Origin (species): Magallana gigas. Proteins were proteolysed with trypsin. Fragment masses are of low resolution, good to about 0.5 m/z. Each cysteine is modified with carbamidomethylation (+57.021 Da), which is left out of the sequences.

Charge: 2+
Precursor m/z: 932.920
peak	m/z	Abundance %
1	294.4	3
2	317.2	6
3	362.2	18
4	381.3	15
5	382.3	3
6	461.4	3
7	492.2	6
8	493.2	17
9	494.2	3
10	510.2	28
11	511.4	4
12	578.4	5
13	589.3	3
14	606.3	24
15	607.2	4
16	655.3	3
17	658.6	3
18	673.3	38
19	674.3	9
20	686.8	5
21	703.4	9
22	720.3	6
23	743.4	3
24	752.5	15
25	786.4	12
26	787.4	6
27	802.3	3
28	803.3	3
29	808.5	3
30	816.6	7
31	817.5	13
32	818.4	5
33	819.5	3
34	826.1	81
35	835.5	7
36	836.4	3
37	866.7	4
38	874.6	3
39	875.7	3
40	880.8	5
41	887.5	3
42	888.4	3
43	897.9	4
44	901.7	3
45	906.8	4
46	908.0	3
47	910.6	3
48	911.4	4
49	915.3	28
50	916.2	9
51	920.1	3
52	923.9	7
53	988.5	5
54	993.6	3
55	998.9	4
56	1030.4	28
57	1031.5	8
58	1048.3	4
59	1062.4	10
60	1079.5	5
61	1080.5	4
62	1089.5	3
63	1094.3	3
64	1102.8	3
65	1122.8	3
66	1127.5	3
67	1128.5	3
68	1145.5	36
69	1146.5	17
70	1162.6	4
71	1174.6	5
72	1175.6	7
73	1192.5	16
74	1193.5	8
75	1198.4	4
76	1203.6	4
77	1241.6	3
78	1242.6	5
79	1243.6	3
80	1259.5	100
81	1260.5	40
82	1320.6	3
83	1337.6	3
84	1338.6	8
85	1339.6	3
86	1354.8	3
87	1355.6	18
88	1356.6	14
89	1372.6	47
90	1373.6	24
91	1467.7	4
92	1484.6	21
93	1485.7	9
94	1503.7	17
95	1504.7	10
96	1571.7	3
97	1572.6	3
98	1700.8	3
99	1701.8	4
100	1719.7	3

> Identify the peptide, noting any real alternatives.
DVFMLNDDELYESFK, 0.99

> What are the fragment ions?
362.2 b(3), 381.3 y(3), 382.3 y(3) iso1, 492.2 y(4)-H2O, 493.2 b(4), 494.2 b(4) iso1, 510.2 y(4), 511.4 y(4) iso1, 606.3 b(5), 607.2 b(5) iso1, 655.3 y(5)-H2O, 673.3 y(5), 674.3 y(5) iso1, 686.8 y(11)²⁺, 703.4 b(6)-NH3, 720.3 b(6), 752.5 y(12)²⁺, 786.4 y(6), 787.4 y(6) iso1, 826.1 y(13)²⁺, 915.3 y(7), 916.2 y(7) iso1, 923.9 parent-H2O²⁺, 1030.4 y(8), 1031.5 y(8) iso1, 1062.4 b(9)-NH3, 1079.5 b(9), 1127.5 y(9)-H2O, 1128.5 y(9)-NH3, 1145.5 y(9), 1146.5 y(9) iso1, 1175.6 b(10)-NH3, 1192.5 b(10), 1193.5 b(10) iso1, 1241.6 y(10)-H2O, 1242.6 y(10)-NH3, 1243.6 y(10)-NH3 iso1, 1259.5 y(10), 1260.5 y(10) iso1, 1337.6 b(11)-H2O, 1338.6 b(11)-NH3, 1339.6 b(11)-NH3 iso1, 1355.6 b(11), 1356.6 b(11) iso1, 1372.6 y(11), 1373.6 y(11) iso1, 1484.6 b(12), 1503.7 y(12), 1504.7 y(12) iso1, 1571.7 b(13), 1572.6 b(13) iso1, 1700.8 b(14)-H2O

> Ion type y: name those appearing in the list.
y3, y4, y5, y6, y7, y8, y9, y10, y11, y12 and y13.

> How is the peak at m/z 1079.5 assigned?
m/z 1079.5 = b(9); the first 9 residues (DVFMLNDDE), charge 1+.